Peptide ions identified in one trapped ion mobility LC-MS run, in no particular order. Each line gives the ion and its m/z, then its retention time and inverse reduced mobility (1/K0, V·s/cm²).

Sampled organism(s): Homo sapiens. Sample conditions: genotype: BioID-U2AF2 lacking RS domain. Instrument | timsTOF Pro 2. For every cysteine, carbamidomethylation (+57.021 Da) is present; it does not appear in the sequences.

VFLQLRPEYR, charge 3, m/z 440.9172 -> 1/K0 0.804, RT 58.6 min
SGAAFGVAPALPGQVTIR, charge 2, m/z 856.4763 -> 1/K0 1.108, RT 77.6 min
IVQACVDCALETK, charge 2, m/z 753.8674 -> 1/K0 1.065, RT 54.6 min
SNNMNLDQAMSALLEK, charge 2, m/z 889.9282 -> 1/K0 1.113, RT 86.8 min
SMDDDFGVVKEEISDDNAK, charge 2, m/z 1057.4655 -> 1/K0 1.206, RT 66.8 min
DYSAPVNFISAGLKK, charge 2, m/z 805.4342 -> 1/K0 1.124, RT 72.8 min
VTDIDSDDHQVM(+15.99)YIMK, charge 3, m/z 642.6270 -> 1/K0 0.940, RT 56.4 min
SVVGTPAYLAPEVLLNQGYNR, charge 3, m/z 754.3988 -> 1/K0 1.036, RT 89.5 min
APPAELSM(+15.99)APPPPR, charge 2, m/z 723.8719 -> 1/K0 1.030, RT 46.7 min
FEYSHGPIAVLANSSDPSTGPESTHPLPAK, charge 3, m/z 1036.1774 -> 1/K0 1.080, RT 66.5 min
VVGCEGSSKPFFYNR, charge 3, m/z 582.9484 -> 1/K0 0.860, RT 49.3 min
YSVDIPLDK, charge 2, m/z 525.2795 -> 1/K0 0.868, RT 61.4 min
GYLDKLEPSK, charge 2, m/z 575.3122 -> 1/K0 0.940, RT 48.3 min
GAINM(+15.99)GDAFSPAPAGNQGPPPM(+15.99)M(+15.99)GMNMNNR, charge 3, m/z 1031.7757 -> 1/K0 1.031, RT 60.1 min
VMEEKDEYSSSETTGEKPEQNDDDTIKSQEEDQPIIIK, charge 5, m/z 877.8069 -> 1/K0 1.084, RT 54.8 min
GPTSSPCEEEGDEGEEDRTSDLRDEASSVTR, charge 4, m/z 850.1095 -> 1/K0 1.025, RT 50.0 min
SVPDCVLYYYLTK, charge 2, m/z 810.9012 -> 1/K0 1.062, RT 85.3 min
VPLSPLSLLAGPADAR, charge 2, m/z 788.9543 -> 1/K0 1.064, RT 92.9 min
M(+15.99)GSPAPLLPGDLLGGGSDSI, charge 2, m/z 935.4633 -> 1/K0 1.139, RT 99.3 min
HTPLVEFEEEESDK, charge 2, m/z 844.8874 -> 1/K0 1.075, RT 54.7 min
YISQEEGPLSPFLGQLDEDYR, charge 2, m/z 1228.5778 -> 1/K0 1.280, RT 95.0 min
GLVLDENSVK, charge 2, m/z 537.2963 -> 1/K0 0.902, RT 51.3 min
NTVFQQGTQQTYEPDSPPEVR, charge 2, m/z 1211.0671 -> 1/K0 1.261, RT 59.9 min
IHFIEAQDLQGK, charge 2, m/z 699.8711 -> 1/K0 1.027, RT 55.5 min
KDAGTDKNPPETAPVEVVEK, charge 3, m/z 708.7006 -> 1/K0 0.904, RT 40.7 min
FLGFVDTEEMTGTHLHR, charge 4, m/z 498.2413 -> 1/K0 0.801, RT 68.4 min